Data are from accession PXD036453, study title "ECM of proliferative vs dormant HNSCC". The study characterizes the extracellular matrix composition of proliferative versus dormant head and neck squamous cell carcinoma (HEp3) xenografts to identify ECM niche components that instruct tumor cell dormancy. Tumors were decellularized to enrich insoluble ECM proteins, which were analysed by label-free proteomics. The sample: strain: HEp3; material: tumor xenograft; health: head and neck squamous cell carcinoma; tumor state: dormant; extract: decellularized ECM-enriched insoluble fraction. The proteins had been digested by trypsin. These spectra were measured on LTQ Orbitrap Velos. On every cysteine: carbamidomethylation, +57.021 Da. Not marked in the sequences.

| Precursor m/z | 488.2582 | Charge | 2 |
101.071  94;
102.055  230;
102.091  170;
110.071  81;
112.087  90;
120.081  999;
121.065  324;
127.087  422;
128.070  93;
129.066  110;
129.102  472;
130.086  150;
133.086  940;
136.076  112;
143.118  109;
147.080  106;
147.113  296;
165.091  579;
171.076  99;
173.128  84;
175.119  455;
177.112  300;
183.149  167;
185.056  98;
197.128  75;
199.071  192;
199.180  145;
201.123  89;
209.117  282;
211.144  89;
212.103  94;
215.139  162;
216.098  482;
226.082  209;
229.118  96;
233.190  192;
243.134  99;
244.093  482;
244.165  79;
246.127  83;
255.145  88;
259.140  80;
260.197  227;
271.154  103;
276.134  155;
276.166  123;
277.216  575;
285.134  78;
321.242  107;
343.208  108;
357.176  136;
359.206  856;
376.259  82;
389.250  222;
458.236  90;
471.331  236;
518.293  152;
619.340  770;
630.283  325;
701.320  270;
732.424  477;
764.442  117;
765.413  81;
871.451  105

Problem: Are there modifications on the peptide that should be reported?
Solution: No, none.

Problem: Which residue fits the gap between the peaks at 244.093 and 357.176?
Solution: gap=113.083; residue=leucine or isoleucine (L/I); residue mass=113.084

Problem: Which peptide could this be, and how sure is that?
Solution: NEITELTR
Reliability: 99%

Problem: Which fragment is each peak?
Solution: [(102.06, "imm. E"), (112.09, "imm. R-NH3"), (175.12, "y1"), (216.10, "a2"), (226.08, "b2-H2O"), (244.09, "b2"), (259.14, "y2-NH3"), (276.17, "y2"), (357.18, "b3"), (389.25, "y3"), (518.29, "y4"), (619.34, "y5"), (732.42, "y6")]

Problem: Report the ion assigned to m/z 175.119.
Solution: What appears at m/z 175.119 is y1, namely the last residue (R), charge 1+.

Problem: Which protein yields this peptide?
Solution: Keratin, type II cytoskeletal 71 (Krt71, Q9R0H5, Mus musculus), residues 347 to 354.

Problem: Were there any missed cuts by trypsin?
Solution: Missed sites: 0.